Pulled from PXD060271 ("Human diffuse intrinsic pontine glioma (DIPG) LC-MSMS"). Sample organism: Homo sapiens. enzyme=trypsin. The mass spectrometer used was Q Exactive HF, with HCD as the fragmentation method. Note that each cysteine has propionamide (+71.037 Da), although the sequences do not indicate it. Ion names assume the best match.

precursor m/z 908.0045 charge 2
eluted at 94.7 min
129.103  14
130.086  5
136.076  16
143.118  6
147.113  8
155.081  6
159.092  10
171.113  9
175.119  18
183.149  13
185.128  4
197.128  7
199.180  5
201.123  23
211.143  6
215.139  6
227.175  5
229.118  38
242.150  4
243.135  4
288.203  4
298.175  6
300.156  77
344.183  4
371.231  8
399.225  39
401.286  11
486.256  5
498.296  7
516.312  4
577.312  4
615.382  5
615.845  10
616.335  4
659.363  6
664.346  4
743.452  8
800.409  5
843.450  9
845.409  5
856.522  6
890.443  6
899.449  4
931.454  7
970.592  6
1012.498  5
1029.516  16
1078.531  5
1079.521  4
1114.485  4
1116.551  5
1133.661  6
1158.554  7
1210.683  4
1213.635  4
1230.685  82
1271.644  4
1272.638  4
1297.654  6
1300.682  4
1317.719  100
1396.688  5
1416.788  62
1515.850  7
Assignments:
- 175.119: y1 +R
- 288.203: y2 +L
- 401.286: y3 +L
- 516.312: y4 +D
- 615.382: y5 +V
- 856.522: y7 +LQ
- 1230.685: y10 +PYN
- 615.845: y10(2+)
- 1317.719: y11 +S
- 659.363: y11(2+)
- 1416.788: y12 +V
- 1515.850: y13 +V
- 229.118: b2 +DI
- 300.156: b3 +A
- 399.225: b4 +V
- 498.296: b5 +V
- 1300.682: y11-NH3
- 201.123: a2
- 371.231: a4
- 143.118: int AV-CO
- 171.113: int AV
- 185.128: int IA
- 199.180: int LL-CO
- 227.175: int LL
- 242.150: int LQ
- 136.076: immonium Y
Sequence: DIAVVSPYNLQVDLLR
Confidence: secure, 99%
Formula: C82H135N21O25
Theoretical neutral mass: 1813.9938 Da
Mass error: +0.4 ppm
Explained intensity: 70%
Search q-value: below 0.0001
Protein: DNA-binding protein SMUBP-2 (IGHMBP2, P38935)
Observed mass: 1813.994 Da